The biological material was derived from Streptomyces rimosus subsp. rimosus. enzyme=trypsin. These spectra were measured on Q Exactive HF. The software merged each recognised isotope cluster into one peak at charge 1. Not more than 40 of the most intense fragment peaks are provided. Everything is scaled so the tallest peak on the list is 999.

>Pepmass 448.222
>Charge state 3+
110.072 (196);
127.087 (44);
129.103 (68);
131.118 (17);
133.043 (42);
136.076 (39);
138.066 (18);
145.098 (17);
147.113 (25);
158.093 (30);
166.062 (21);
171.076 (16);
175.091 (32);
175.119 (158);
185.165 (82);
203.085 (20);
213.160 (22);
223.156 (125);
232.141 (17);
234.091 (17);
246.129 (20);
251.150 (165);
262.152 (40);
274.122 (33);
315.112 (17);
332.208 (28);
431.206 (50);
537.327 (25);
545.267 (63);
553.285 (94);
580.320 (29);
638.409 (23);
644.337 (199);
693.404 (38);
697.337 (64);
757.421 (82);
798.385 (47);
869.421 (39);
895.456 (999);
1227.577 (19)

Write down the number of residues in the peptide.
13 residues.

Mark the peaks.
* 175.119 = y1 +R
* 232.141 = y2 +G
* 553.285 = y5 +PSH
* 697.337 = y7 +GS
* 798.385 = y8 +T
* 869.421 = y9 +A
* 213.160 = b2 +VL
* 158.093 = y1-NH3
* 185.165 = a2
* 110.072 = Imm-H
* 133.043 = Imm-C(cam)

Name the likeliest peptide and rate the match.
VLC[Carbamidomethyl]TATGSPSHGR, probability 99%

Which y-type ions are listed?
y1, y2, y5, y7, y8 and y9.

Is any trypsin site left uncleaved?
No.

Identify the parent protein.
L-noviosyl transferase (novM2, A0ABY3YWG7), residues 3 to 15.